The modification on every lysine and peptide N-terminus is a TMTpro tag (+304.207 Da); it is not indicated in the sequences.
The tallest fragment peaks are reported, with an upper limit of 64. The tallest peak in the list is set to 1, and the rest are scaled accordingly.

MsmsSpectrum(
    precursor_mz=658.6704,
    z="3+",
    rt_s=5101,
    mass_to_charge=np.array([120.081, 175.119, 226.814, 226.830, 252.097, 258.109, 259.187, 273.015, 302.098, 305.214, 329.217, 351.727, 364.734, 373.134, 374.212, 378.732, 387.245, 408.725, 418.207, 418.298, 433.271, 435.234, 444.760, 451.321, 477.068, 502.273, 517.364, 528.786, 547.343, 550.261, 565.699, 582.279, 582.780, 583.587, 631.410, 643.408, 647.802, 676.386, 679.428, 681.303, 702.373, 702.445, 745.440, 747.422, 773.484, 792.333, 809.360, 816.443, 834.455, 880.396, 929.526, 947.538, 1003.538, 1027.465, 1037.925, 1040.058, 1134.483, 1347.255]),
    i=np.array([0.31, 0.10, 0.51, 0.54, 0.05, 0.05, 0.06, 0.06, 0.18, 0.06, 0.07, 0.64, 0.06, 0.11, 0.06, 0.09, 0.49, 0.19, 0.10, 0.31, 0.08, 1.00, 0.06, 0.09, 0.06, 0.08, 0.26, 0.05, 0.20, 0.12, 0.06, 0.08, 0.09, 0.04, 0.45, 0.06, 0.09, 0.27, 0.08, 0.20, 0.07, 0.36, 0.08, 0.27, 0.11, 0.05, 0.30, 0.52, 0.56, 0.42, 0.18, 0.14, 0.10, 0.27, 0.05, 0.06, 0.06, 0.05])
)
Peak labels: 175.119 -> y1; 435.234 -> y3; 550.261 -> y4; 681.303 -> y5; 809.360 -> y6; 880.396 -> y7; 1027.465 -> y8; 418.298 -> b1; 547.343 -> b2; 676.386 -> b3; 747.422 -> b4; 834.455 -> b5; 947.538 -> b6; 418.207 -> y3-NH3; 792.333 -> y6-NH3; 816.443 -> b5-H2O; 929.526 -> b6-H2O; 120.081 -> imm F; 305.214 -> whole tag
ID: IEEASLFAQMDPYR
Estimated confidence: 99%
Could also be: nothing close
Formula: C82[13C]7H137N19[15N]2O27S
Bond coverage: 12 of 13
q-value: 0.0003
Residues the ladder does not order: P12-Y13

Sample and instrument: organism=Bdellovibrio bacteriovorus HD100. Recorded for this sample: strain: HD100 and K-12 MG1655; material: cell pellet; genotype: wild type; medium: Ca/HEPES buffer. The protease here was trypsin. The measurements were made on Orbitrap Fusion Lumos.